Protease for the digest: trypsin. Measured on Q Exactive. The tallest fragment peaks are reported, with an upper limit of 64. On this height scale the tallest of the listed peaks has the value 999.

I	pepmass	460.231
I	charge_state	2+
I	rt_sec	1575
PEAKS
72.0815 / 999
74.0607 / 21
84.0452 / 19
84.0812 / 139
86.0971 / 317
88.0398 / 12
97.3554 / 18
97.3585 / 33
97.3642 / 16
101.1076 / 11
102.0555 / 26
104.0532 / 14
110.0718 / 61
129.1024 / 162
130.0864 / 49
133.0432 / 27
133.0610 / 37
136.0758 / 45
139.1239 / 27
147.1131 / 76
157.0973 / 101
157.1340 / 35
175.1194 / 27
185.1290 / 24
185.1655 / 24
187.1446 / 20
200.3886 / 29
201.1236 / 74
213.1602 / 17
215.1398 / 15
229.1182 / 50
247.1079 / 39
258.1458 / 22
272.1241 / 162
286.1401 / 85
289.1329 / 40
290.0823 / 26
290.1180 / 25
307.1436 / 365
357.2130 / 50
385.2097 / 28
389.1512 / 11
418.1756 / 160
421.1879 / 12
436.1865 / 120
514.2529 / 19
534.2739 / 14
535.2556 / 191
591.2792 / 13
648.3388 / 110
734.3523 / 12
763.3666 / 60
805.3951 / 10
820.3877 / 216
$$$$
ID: VGDIVEC[Carbamidomethyl]K - 0.99
Mods: carbamidomethylation on C7
Molecular formula: C38H66N10O14S
Calculated mass: 918.4481 Da
Explained intensity: 87%
Bonds covered: 7 of 7
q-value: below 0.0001
Neutral mass: 918.447 Da
Residues whose order the peaks leave open: none
Identified fragments:
- y1, 147.1131
- y2, 307.1436
- y3, 436.1865
- y4, 535.2556
- y5, 648.3388
- y6, 763.3666
- y7, 820.3877
- b2, 157.0973
- b3, 272.1241
- b4, 385.2097
- y1-NH3, 130.0864
- y2-H2O, 289.1329
- y2-NH3, 290.1180
- y3-H2O, 418.1756
- a2, 129.1024
- a4, 357.2130
- int. IV-CO, 185.1655
- int. DI-CO, 201.1236
- int. IV, 213.1602
- int. DI, 229.1182
- int. GDI, 286.1401
- int. EC[Carbamidomethyl], 290.0823
- int. VEC[Carbamidomethyl], 389.1512
- V immonium, 72.0815
- E-H2O immonium, 84.0452
- K-NH3 immonium, 84.0812
- L/I immonium, 86.0971
- D immonium, 88.0398
- K immonium, 101.1076
- E immonium, 102.0555
- C(cam) immonium, 133.0432